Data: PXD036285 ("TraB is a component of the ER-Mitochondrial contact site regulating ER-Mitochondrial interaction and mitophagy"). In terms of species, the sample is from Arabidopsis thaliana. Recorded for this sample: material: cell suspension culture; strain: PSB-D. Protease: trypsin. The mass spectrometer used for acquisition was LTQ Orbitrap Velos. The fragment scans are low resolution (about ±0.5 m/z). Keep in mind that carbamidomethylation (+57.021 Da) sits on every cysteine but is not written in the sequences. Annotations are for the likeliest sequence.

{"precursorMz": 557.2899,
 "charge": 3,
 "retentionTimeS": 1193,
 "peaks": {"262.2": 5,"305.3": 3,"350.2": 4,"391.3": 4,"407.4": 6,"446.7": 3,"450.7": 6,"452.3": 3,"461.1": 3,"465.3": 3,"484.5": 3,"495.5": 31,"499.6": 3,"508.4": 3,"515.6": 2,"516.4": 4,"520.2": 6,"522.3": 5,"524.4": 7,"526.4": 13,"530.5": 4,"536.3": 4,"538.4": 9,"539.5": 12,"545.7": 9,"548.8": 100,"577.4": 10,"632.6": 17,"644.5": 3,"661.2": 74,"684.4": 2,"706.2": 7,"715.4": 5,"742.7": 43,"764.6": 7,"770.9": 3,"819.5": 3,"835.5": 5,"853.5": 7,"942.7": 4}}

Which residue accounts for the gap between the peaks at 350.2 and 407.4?
With a residue mass of 57.0, glycine (G) matches the gap of 57.2.

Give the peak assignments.
m/z 661.2: y11(2+)
m/z 742.7: y12(2+)
m/z 495.5: y12(3+)
m/z 632.6: y10(2+)
m/z 526.4: a5
m/z 539.5: y4
m/z 764.6: y6
m/z 407.4: b4
m/z 536.3: b5-18
m/z 350.2: b3
m/z 461.1: y7(2+)

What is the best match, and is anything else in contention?
  DAYGFPVRPQHVQR	firm, 99%